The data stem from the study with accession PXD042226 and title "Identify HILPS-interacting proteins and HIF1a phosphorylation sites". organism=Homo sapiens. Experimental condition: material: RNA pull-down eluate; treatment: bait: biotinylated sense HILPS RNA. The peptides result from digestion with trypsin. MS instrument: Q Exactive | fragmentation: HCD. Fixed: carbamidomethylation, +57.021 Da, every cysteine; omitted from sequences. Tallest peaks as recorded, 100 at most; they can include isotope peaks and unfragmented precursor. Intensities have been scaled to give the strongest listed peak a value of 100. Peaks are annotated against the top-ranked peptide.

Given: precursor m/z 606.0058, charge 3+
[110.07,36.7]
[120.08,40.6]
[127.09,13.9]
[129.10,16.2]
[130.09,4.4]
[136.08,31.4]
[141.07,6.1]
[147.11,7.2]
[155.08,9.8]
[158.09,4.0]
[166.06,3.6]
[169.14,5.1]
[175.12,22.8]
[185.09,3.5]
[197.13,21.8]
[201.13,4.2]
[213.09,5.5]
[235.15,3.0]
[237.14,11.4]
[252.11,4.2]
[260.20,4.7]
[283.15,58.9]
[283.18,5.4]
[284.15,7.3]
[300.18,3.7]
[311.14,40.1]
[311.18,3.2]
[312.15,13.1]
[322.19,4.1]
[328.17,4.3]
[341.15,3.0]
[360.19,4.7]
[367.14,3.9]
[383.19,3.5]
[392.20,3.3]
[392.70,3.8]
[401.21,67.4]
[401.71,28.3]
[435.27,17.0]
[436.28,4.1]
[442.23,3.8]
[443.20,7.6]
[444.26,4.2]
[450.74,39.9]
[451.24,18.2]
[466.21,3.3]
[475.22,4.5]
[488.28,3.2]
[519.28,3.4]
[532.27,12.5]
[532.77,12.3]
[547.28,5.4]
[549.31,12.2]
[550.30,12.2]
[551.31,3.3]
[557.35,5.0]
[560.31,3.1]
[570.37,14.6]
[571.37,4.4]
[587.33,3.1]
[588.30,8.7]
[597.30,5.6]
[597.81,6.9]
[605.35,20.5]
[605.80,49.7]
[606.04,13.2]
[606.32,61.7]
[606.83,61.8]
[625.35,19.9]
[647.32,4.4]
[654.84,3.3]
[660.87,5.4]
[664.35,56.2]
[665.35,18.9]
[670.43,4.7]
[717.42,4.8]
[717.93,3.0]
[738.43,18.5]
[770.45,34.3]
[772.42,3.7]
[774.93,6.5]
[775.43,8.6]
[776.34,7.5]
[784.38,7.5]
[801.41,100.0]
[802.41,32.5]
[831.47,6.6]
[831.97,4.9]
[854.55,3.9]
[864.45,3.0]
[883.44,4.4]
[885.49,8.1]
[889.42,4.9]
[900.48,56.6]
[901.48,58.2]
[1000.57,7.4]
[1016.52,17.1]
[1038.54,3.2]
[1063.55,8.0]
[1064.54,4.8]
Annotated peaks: {"147.11": "y1", "260.20": "y2", "570.37": "y6", "660.87": "y12++", "717.42": "y13++", "774.93": "y14++", "831.47": "y15++", "155.08": "b2", "383.19": "b4", "129.10": "y1-H2O", "130.09": "y1-NH3", "127.09": "a2", "110.07": "imm(H)", "831.97": "y15++ M+1"}
Rank 1: GPLDLHEQKDIPGGVLK
Match probability: 90%
Runners-up: none in contention
Mods: none
Monoisotopic mass: 1814.9890 Da
Precursor mass error: +3.6 ppm
Bond coverage: 7 of 16
Protein: Cullin-7 (CUL7, Q14999)
Residues: 1510-1526
Neutral mass: 1814.996 Da
Likely also present: FYVHNDIFR (2+, m/z 605.81): y1 175.12, b2 311.14, y2 322.19, y3 435.27, y4 550.30, y5 664.35, b6 776.34, y6 801.41, b7 889.42, y7 900.48, y8 1063.55